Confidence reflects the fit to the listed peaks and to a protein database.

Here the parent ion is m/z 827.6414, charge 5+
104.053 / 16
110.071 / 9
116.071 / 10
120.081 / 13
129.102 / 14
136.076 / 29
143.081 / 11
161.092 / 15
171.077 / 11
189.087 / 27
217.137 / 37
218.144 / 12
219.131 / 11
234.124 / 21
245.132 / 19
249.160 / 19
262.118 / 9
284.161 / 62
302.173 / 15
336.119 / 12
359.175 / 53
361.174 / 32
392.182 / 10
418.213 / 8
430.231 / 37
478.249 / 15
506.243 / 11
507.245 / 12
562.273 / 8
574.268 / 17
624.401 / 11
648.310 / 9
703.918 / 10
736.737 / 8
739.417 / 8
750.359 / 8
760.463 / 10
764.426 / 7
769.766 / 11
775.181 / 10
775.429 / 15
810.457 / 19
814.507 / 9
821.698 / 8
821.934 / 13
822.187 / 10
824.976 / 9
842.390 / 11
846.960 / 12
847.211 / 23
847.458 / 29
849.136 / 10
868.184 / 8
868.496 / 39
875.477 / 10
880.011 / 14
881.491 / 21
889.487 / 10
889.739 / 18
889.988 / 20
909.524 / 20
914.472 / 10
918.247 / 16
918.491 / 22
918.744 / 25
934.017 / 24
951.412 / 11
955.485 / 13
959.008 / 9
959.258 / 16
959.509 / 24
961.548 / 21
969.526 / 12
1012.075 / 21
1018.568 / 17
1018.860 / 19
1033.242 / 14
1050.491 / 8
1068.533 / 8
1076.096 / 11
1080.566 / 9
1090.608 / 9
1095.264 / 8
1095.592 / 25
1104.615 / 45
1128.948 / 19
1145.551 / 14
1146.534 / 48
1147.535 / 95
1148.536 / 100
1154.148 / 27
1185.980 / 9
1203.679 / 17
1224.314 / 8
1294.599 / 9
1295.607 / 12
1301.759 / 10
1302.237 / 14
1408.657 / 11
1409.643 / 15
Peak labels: 104.053 (Imm-M), 110.071 (Imm-H), 120.081 (Imm-F), 136.076 (Imm-Y), 161.092 (a2), 171.077 (b2-H2O), 189.087 (b2), 284.161 (b3-H2O), 302.173 (b3), 336.119 (int(YDG)), 392.182 (int(LYD)), 624.401 (y5), 736.737 (y19^3), 739.417 (y6), 750.359 (b7), 769.766 (y20^3), 810.457 (y7), 814.507 (y14^2), 880.011 (y15^2), 909.524 (y8), 914.472 (b17^2), 955.485 (b18-NH3^2), 961.548 (y16^2), 1012.075 (y17^2), 1033.242 (y27^3), 1076.096 (y18^2), 1095.264 (y29^3), 1095.592 (y19-H2O^2), 1104.615 (y19^2), 1128.948 (y30^3), 1154.148 (y20^2), 1203.679 (y21^2), 1301.759 (y23^2)
Possible peptides:
1) STLYDGLTGEPFHNPVVVGQTYMLKLNHLVADKIHAR - confident
PTMs: none
Theoretical neutral mass: 4133.1521 Da
Precursor error: +4.5 ppm
Intensity explained: 31%
Bonds covered: 18 of 36
Protein: DNA-directed RNA polymerase subunit beta (rpoB, B2UQY2)
Protein's organism: Akkermansia muciniphila
Order taken from the database: S1-T2, Y4-L7, G9-E10, P11-N14, P15-V16, L24-L29, K33-R37

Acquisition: Organism of origin: Akkermansia muciniphila ATCC BAA-835. Experimental condition: strain: MucT (ATCC BAA-835); material: cells; medium: basal medium; treatment: vehicle control; time: 12 h. The proteins underwent trypsin digestion. MS instrument: Orbitrap Exploris 480 | fragmentation: HCD.